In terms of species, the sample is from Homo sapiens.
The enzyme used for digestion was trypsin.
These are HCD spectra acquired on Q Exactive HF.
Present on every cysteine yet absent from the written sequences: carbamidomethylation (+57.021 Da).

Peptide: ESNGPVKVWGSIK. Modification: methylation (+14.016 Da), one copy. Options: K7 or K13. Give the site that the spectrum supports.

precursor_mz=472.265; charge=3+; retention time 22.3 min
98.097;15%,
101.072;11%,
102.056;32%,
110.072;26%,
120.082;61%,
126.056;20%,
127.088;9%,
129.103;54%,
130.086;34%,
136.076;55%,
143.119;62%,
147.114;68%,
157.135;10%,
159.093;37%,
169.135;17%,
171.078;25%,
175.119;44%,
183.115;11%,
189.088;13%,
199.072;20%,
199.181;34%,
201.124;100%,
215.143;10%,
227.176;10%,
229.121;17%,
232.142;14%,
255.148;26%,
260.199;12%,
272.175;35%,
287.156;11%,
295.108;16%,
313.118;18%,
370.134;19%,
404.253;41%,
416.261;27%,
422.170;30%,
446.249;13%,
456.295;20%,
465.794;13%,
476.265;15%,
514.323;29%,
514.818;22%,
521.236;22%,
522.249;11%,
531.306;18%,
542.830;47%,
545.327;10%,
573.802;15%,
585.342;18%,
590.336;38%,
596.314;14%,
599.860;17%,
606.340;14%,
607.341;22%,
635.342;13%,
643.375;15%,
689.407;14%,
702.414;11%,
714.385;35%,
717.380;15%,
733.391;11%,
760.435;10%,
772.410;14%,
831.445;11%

ESNGPVK[+14.0157]VWGSIK, with K7 as the site. The ion evidence from y1 at 147.114, y4 at 404.253 and y5 at 590.336 matches a modified K7 and not a modification on K13.

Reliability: 90%
Explained peaks:
y1: 147.11
y2: 260.20
y4: 404.25
y5: 590.34
y6: 689.41
y7^2: 416.26
y8^2: 465.79
y9^2: 514.32
y10^2: 542.83
y11^2: 599.86
y12^2: 643.38
y1-H2O: 129.10
y1-NH3: 130.09
y5-NH3^2: 287.16
b2-H2O: 199.07
b3-H2O: 313.12
b4-H2O: 370.13
a1: 102.06
a2: 189.09
Imm-W: 159.09